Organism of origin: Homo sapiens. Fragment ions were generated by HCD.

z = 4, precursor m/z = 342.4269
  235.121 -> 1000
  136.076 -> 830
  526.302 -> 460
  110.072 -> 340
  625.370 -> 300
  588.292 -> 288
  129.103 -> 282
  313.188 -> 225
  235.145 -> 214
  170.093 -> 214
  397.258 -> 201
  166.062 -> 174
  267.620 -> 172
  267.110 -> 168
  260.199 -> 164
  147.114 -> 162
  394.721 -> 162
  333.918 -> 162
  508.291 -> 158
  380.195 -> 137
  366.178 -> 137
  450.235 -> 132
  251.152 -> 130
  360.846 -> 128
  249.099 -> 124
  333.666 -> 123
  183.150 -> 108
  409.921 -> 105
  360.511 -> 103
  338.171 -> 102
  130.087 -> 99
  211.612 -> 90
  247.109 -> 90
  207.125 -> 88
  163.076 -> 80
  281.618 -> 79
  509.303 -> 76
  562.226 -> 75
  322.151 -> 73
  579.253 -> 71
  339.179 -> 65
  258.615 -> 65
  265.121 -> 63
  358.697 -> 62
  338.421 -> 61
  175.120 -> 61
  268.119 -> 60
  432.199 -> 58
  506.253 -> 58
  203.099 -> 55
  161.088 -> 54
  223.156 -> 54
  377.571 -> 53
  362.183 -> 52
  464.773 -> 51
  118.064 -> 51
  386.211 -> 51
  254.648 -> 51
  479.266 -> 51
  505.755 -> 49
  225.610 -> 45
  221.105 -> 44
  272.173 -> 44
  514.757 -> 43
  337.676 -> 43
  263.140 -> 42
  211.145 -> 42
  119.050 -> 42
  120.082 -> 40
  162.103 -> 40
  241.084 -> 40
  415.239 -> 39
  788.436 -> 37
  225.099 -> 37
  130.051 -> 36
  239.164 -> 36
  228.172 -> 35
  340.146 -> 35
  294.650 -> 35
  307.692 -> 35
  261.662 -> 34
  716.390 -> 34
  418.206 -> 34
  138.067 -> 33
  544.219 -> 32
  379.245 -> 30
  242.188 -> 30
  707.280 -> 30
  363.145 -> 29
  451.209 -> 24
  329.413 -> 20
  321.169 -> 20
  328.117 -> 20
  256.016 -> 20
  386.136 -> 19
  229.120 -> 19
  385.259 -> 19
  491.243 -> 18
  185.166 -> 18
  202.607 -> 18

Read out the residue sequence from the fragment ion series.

With m/z 342.4269 and charge 4+, the precursor has a neutral mass of 1365.678 Da.

y ions read from the C-terminal end; the starting point is water plus a proton (19.018):
y1 147.114: +128.096 = K
y2 260.199: +113.085 = L/I
y3 397.258: +137.059 = H
y4 526.302: +129.044 = E
y5 625.370: +99.068 = V
y6 788.436: +163.066 = Y
Remainder from the last y ion to MH+: 578.25 = residues left unassigned

b ladder (N-terminus first), start = proton (1.007):
b2 235.121: +234.114 = maybe A + Y, or F + S, or H + P; order not shown
b3 322.151: +87.030 = S
b5 579.253: +257.102 = maybe A + W, or C(+57.02) + P, or E + Q; order not shown

Partial sequence: [234.114]S[257.102]YVEHLK. L is written for L/I.

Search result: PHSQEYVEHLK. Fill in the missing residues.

PH weighs 234.112, for the gap of 234.114.
QE weighs 257.101, for the gap of 257.102.
Peptide mass: 1365.668 Da (calculated).

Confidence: near certain
Peaks accounted for: 110.072 [H immonium] | 118.064 [b2(2+)] | 129.103 [y1-18] | 130.087 [y1-17] | 136.076 [Y immonium] | 147.114 [y1] | 207.125 [a2] | 223.156 [int(HL-28)] | 225.099 [int(HS)] | 225.610 [b4(2+)] | 229.120 [int(VE)] | 235.121 [b2] | 235.145 [int(YV-28)] | 242.188 [y2-18] | 249.099 [int(EH-18)] | 251.152 [int(HL)] | 254.648 [y4-18(2+)] | 260.199 [y2] | 263.140 [int(YV)] | 267.110 [int(EH)] | 281.618 [b5-17(2+)] | 313.188 [y5(2+)] | 322.151 [b3] | 338.171 [prec-17(4+)] | 338.421 [prec-17(4+) 13C] | 362.183 [int(EHL-18)] | 366.178 [int(VEH)] | 379.245 [y3-18] | 380.195 [int(EHL)] | 386.211 [y6-17(2+)] | 394.721 [y6(2+)] | 397.258 [y3] | 432.199 [b4-18] | 450.235 [y7-18(2+)] | 479.266 [int(VEHL)] | 508.291 [y4-18] | 514.757 [y8-17(2+)] | 526.302 [y4] | 562.226 [b5-17] | 579.253 [b5] | 625.370 [y5] | 788.436 [y6]